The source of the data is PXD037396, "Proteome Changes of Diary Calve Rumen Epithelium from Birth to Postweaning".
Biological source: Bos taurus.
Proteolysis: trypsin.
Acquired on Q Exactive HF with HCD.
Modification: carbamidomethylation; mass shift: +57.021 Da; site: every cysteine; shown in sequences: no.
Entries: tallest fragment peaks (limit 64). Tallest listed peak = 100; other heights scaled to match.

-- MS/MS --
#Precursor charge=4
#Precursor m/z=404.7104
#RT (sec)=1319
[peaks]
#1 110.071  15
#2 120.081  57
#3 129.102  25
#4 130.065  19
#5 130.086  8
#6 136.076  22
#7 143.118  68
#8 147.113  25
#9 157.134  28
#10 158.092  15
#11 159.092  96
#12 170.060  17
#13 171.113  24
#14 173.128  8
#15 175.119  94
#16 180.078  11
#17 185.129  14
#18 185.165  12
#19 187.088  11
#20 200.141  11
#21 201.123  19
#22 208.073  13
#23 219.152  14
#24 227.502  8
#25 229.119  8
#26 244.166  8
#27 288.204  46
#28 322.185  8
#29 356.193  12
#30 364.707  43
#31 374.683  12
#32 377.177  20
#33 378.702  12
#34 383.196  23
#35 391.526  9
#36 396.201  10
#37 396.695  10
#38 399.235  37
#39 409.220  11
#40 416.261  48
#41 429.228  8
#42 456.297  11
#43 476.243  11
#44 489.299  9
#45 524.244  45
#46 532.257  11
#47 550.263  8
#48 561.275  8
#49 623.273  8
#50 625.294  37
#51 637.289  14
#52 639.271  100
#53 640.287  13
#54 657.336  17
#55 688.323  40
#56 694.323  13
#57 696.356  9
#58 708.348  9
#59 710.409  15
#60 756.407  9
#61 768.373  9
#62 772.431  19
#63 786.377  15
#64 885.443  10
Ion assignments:
175.119  y1
288.204  y2
416.261  y3
657.336  b5
756.407  b6
378.702  b6²⁺
885.443  b7
158.092  y1-NH3
399.235  y3-NH3
159.092  imm. W
Likeliest peptide: RKENEVEEWQLR
Estimated confidence: near certain, 99%
Other possibilities: none found
PTMs: none
Chemical formula: C69H110N22O23
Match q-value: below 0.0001
Measured neutral mass: 1614.812 Da
Order not fixed by the main ion series: R1-E5, E8-W9